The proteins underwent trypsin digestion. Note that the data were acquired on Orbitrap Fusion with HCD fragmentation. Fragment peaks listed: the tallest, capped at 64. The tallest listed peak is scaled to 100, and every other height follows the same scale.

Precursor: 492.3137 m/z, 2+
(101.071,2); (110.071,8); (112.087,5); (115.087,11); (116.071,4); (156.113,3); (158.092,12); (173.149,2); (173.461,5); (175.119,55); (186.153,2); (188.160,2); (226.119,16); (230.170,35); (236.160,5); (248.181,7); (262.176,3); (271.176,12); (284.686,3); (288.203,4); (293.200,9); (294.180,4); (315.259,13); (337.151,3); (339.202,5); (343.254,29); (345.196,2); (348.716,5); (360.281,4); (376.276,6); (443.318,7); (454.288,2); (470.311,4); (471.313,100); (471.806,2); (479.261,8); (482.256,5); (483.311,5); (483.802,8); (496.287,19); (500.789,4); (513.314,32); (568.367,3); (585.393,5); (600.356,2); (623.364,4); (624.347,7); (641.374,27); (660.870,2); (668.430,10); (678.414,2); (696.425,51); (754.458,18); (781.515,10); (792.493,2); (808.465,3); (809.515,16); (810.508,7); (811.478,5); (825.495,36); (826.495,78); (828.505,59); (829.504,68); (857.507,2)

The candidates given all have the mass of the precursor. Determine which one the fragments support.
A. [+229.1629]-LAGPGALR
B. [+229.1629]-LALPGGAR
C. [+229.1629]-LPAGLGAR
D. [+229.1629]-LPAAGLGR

Candidate A, [+229.1629]-LAGPGALR. Matched ions (b and y): 9 for A, 4 for B, 5 for C and 4 for D.

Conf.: highly likely
Peak labels: 471.313 -> b3, 175.119 -> y1, 696.425 -> b6, 230.170 -> cleaved tag, 513.314 -> y5, 343.254 -> b1, 641.374 -> y7, 496.287 -> y5-NH3, 809.515 -> b7, 226.119 -> AGP internal, 315.259 -> a1, 271.176 -> y2-NH3, 158.092 -> y1-NH3, 781.515 -> a7, 668.430 -> a6, 483.802 -> prec-NH3^2, 624.347 -> y7-NH3, 443.318 -> a3, 483.311 -> prec-H2O^2, 112.087 -> R-NH3 immonium, 339.202 -> PGAL internal, 288.203 -> y2, 568.367 -> b4, 678.414 -> b6-H2O